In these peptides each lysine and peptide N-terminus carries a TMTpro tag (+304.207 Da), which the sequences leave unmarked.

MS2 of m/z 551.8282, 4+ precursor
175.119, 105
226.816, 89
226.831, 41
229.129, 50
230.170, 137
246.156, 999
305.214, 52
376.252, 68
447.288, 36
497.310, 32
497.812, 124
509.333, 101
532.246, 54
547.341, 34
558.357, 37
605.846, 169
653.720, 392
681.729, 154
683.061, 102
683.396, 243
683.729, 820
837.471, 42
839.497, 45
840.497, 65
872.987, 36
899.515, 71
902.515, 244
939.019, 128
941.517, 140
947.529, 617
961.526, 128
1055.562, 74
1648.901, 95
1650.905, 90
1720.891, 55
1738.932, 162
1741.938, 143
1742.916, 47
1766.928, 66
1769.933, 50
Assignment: AAKDVKFGNDAR
Match probability: 0.99
Modified residues: only the fixed ones
Elemental formula: C79[13C]21H165N21[15N]6O27
Matched intensity: 36%
Peak assignments:
175.119, 105 = y1+
226.816, 89 = unknown
226.831, 41 = unknown
229.129, 50 = y2-NH3+
230.170, 137 = unknown
246.156, 999 = y2+
305.214, 52 = whole tag
376.252, 68 = b1+
447.288, 36 = b2+
497.310, 32 = unknown
497.812, 124 = b4++
509.333, 101 = b6+++
532.246, 54 = y5+
547.341, 34 = b5++
558.357, 37 = b7+++
605.846, 169 = y8++
653.720, 392 = b10+++
681.729, 154 = unknown
683.061, 102 = unknown
683.396, 243 = unknown
683.729, 820 = unknown
837.471, 42 = unknown
839.497, 45 = unknown
840.497, 65 = unknown
872.987, 36 = unknown
899.515, 71 = unknown
902.515, 244 = unknown
939.019, 128 = unknown
941.517, 140 = unknown
947.529, 617 = unknown
961.526, 128 = unknown
1055.562, 74 = unknown
1648.901, 95 = unknown
1650.905, 90 = unknown
1720.891, 55 = unknown
1738.932, 162 = unknown
1741.938, 143 = unknown
1742.916, 47 = unknown
1766.928, 66 = unknown
1769.933, 50 = unknown

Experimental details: Protease for the digest: trypsin. The spectra were recorded on Orbitrap Fusion Lumos.